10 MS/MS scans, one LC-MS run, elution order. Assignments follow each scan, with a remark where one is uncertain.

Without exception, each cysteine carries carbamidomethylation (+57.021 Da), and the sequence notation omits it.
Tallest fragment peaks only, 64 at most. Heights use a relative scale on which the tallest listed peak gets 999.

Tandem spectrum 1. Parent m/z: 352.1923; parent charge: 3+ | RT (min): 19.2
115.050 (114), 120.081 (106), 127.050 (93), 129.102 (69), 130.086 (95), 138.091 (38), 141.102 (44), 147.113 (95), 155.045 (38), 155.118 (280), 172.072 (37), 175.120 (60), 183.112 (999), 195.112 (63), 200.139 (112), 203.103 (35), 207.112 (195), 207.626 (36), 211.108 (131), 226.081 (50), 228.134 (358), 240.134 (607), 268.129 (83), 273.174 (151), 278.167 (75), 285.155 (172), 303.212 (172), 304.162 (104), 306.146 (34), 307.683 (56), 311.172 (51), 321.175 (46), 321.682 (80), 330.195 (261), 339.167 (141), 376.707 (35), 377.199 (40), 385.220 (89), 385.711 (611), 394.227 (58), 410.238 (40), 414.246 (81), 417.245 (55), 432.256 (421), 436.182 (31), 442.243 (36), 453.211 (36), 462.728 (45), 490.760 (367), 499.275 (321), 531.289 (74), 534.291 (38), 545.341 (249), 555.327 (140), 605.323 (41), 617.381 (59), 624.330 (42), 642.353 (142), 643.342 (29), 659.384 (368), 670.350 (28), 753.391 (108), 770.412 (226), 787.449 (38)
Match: not identified
Observed mass: 1053.555 Da

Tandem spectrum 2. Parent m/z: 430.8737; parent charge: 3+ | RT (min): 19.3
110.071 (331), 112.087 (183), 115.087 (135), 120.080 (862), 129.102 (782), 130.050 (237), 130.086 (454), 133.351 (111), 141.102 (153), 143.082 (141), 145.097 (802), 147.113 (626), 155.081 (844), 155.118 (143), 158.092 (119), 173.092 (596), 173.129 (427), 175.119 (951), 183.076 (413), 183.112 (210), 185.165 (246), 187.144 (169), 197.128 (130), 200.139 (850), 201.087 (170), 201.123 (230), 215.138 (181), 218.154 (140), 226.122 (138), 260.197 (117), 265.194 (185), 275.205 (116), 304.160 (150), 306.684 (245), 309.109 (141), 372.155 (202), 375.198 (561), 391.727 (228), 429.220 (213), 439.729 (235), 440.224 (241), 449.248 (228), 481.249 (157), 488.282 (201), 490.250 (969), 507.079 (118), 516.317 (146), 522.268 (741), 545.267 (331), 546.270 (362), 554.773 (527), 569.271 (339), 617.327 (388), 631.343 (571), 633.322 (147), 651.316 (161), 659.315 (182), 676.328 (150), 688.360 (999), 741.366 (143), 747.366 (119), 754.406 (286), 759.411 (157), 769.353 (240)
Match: [Glu->pyro-Glu]-EAETRAEFAER
Match confidence: 70%
Observed mass: 1289.599 Da
Assignments: 112.087 = imm. R-NH3 | 120.080 = imm. F | 155.081 = a2+ | 158.092 = y1-NH3+ | 175.119 = y1+ | 183.076 = b2+ | 304.160 = y2+ | 375.198 = y3+ | 439.729 = y7++ | 481.249 = y8-H2O++ | 490.250 = y8++ | 522.268 = y4+ | 546.270 = y9-NH3++ | 554.773 = y9++ | 569.271 = b5+ | 651.316 = y5+ | 769.353 = b7+

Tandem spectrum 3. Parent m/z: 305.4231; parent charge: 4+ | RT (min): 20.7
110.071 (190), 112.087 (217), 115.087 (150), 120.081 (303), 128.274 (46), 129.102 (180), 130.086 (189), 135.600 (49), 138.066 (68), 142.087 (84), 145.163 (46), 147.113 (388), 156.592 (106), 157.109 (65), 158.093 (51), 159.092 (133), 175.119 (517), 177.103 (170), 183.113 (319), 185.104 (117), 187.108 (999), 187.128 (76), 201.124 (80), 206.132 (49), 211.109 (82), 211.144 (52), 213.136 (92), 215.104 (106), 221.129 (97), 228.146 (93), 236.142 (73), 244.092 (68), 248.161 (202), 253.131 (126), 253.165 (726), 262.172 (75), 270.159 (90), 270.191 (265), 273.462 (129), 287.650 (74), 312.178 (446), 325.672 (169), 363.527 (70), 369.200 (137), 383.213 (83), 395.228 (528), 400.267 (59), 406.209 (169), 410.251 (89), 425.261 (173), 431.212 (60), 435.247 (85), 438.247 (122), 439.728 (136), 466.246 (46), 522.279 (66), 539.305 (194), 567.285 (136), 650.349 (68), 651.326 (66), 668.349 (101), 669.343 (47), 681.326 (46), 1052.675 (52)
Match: LRAE[Dehydrated]VENLHR
Match confidence: 50%
Alternative assignments: LRAEVE[Dehydrated]NLHR [35%]
The fragments leave the site open.
Protein match: Myelin-oligodendrocyte glycoprotein (Mog, Q61885) | Residues: 185-194 | Observed mass: 1217.663 Da
Assignments (best match): 110.071 = imm. H | 112.087 = imm. R-NH3 | 135.600 = b2++ | 156.592 = y2++ | 157.109 = y1-H2O+ | 158.093 = y1-NH3+ | 175.119 = y1+ | 213.136 = y3++ | 253.165 = b2-NH3+ | 270.159 = y4++ | 270.191 = b2+ | 312.178 = y2+ | 325.672 = y5-H2O++ | 369.200 = y9+++ | 425.261 = y3+ | 431.212 = y7-NH3++ | 438.247 = internal RAE[Dehydrated]V | 439.728 = y7++ | 466.246 = y8-H2O++ | 522.279 = y4-NH3+ | 539.305 = y4+ | 651.326 = y5-NH3+ | 668.349 = y5+

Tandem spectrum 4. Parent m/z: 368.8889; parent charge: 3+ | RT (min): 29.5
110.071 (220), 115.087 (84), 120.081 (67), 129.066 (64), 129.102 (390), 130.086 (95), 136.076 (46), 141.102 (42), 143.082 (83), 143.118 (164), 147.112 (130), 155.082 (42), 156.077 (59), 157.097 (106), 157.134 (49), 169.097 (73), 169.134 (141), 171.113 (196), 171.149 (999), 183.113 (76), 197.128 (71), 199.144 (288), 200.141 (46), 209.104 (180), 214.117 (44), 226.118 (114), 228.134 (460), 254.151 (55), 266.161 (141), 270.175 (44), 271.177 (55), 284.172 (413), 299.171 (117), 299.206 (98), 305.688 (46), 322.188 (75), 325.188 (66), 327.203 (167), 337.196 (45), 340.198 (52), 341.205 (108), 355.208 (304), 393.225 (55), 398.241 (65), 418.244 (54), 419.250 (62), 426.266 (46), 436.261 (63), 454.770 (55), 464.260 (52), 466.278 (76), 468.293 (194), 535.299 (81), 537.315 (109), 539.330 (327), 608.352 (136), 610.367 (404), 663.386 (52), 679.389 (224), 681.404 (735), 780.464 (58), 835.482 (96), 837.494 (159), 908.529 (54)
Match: no reliable match
Observed mass: 1103.645 Da

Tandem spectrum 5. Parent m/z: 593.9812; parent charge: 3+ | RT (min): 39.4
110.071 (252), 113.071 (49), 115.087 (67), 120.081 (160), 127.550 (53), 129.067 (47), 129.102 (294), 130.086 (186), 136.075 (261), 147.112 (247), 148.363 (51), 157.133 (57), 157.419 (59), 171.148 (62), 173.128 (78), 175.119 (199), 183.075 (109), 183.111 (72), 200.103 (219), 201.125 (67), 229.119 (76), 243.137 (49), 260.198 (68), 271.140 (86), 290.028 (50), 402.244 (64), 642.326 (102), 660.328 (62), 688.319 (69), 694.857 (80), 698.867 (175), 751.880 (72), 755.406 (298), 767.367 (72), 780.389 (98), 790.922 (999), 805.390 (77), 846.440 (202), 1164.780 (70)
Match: AQALLE[Dehydrated]RDGLAEEVQR
Match confidence: 20%
Alternative assignments: AQALLERD[Dehydrated]GLAEEVQR [15%]
The fragments leave the site open.
Observed mass: 1778.922 Da
Assignments (best match): 175.119 = y1+ | 183.075 = b2-NH3+ | 200.103 = b2+ | 201.125 = internal EV-CO | 229.119 = internal EV | 271.140 = b3+ | 402.244 = y3+ | 642.326 = y11++ | 660.328 = y5+ | 698.867 = y12++ | 755.406 = y13++ | 790.922 = y14++ | 846.440 = y15-NH3++

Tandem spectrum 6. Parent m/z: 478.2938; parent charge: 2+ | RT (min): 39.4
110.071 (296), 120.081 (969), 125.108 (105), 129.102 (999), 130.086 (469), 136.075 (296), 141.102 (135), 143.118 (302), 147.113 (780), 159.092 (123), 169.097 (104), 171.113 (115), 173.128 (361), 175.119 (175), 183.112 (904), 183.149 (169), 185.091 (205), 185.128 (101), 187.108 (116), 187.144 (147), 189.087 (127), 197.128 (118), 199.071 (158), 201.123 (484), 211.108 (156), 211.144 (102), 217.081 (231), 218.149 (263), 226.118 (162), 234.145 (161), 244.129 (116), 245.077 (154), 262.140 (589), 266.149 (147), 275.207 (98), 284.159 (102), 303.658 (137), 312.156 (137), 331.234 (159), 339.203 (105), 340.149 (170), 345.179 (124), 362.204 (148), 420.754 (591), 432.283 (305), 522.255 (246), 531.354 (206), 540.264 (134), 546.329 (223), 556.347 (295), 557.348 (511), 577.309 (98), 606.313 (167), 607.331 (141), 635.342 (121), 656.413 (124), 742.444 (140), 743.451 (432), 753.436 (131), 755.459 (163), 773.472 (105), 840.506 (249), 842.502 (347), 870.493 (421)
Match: LS[Dehydrated]EIVTLAK
Match confidence: 60%
Alternative assignments: LSE[Dehydrated]IVTLAK [25%]
The fragments leave the site open.
Observed mass: 954.573 Da
Assignments (best match): 129.102 = y1-H2O+ | 130.086 = y1-NH3+ | 147.113 = y1+ | 183.112 = b2+ | 201.123 = y2-NH3+ | 218.149 = y2+ | 284.159 = a3+ | 312.156 = b3+ | 331.234 = y3+ | 432.283 = y4+ | 531.354 = y5+ | 755.459 = y7-H2O+ | 773.472 = y7+ | 842.502 = y8+

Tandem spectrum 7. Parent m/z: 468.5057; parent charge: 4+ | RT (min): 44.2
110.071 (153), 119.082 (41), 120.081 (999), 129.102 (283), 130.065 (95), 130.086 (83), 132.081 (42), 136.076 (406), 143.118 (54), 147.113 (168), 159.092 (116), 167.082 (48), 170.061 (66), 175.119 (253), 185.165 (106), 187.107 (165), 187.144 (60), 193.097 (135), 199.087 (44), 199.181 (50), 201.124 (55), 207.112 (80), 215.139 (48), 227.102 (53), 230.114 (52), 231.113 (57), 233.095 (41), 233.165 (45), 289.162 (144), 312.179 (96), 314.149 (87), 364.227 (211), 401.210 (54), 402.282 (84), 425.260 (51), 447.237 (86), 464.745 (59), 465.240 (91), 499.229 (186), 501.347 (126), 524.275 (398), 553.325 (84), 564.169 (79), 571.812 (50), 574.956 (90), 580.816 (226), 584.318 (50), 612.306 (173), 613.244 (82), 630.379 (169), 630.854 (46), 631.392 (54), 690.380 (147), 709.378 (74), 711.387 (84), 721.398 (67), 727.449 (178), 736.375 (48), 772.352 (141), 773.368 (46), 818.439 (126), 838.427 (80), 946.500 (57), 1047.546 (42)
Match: GGS[Dehydrated]PFAIVITQQHQIHR
Match confidence: 80%
Observed mass: 1869.994 Da
Assignments: 110.071 = imm. H | 120.081 = imm. F | 167.082 = internal S[Dehydrated]P | 175.119 = y1+ | 187.144 = internal IT-CO | 215.139 = internal IT | 230.114 = internal TQ | 312.179 = y2+ | 314.149 = internal S[Dehydrated]PF | 401.210 = y6-NH3++ | 425.260 = y3+ | 465.240 = y7-NH3++ | 499.229 = b6+ | 524.275 = y8++ | 553.325 = y4+ | 571.812 = y9-H2O++ | 580.816 = y9++ | 584.318 = a7+ | 612.306 = b7+ | 690.380 = y5+ | 711.387 = b8+ | 818.439 = y6+ | 946.500 = y7+ | 1047.546 = y8+

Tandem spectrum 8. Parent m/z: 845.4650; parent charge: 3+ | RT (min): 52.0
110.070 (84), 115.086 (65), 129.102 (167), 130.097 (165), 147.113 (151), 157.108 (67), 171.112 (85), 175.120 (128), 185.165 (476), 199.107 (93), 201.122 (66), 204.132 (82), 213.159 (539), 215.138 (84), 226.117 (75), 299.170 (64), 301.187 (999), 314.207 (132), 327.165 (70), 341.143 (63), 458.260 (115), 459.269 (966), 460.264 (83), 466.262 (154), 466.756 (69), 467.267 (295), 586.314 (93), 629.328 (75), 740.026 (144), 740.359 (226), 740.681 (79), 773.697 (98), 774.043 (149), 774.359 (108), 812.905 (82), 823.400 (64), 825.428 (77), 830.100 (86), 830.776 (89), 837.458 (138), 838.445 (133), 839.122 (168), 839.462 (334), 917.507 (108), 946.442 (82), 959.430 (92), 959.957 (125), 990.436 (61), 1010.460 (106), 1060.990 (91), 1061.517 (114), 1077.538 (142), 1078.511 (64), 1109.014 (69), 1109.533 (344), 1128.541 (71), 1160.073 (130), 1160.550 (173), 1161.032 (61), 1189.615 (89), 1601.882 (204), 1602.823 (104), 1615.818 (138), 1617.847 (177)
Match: RPGTLSPQP[Oxidation]LLTPQDPAALSFRR
Match confidence: 25%
Alternative assignments: RP[Oxidation]GTLSPQPLLTPQDPAALSFRR [5%]; RPGTLSPQPLLTP[Oxidation]QDPAALSFRR [5%]
The fragments leave the site open.
Observed mass: 2533.373 Da
Assignments (best match): 157.108 = y1-H2O+ | 175.120 = y1+ | 459.269 = y8++ | 466.756 = b9-H2O++ | 629.328 = y11++ | 837.458 = b8+ | 839.462 = precursor-H2O+++ | 1617.847 = b15+

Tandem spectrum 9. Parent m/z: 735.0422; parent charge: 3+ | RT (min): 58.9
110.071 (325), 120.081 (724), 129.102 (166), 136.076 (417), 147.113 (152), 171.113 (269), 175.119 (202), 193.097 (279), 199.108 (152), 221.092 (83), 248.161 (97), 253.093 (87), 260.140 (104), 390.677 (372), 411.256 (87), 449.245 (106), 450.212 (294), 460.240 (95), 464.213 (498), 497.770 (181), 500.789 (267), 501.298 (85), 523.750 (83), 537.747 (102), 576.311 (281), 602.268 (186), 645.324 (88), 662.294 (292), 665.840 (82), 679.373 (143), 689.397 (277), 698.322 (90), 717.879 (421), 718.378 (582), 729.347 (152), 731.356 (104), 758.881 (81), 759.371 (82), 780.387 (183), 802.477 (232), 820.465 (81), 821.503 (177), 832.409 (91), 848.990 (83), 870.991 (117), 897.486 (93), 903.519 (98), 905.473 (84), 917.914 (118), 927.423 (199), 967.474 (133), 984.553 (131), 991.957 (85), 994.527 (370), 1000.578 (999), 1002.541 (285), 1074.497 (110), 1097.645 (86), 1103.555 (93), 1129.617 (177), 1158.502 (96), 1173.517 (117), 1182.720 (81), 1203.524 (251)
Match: [Carbamyl]-RHQSGGNFFEPTLLSNVTR
Match confidence: 45%
Observed mass: 2202.105 Da
Assignments: 110.071 = imm. H | 120.081 = imm. F | 171.113 = internal PT-CO | 175.119 = y1+ | 199.108 = internal PT | 390.677 = b7++ | 464.213 = b8++ | 500.789 = y9++ | 537.747 = b9++ | 576.311 = y5+ | 602.268 = b10++ | 689.397 = y6+ | 802.477 = y7+ | 903.519 = y8+ | 927.423 = b8+ | 1000.578 = y9+ | 1074.497 = b9+ | 1129.617 = y10+ | 1203.524 = b10+

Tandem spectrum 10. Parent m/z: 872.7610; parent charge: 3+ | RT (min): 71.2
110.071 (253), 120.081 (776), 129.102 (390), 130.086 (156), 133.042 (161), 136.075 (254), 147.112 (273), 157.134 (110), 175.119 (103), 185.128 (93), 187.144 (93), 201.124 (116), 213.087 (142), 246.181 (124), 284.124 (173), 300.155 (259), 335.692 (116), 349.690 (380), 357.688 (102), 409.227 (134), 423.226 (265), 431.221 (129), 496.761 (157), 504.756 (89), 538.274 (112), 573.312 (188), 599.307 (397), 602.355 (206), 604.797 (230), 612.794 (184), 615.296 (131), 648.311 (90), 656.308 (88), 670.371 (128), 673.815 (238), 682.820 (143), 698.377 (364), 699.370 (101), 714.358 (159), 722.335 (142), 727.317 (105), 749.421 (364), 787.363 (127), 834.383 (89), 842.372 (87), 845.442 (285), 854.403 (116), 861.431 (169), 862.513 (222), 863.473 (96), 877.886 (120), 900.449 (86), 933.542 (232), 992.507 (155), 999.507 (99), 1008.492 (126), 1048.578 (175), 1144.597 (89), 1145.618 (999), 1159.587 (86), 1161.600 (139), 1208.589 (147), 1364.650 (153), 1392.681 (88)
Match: unknown
Observed mass: 2615.261 Da

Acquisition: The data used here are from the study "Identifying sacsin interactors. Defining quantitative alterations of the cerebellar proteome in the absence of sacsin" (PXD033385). The study's record names Homo sapiens and Mus musculus. The study asks what sacsin, the protein lost in the neurodegenerative ataxia ARSACS, does in neurons. Endogenous sacsin was immunoprecipitated from SH-SY5Y cells differentiated into neurons, with SACS knockout cells as the negative control, to find its interactors. Label-free proteomics compared cerebella of 5-month-old Sacs knockout and wild-type mice (3 each, each injected twice). Sample conditions: strain: C57BL/6; material: cerebellum; genotype: Sacs knockout; extract: whole tissue lysate (8 M urea); method: Orbitrap Exploris 480. Protease used: trypsin. Method used for fragmentation: HCD.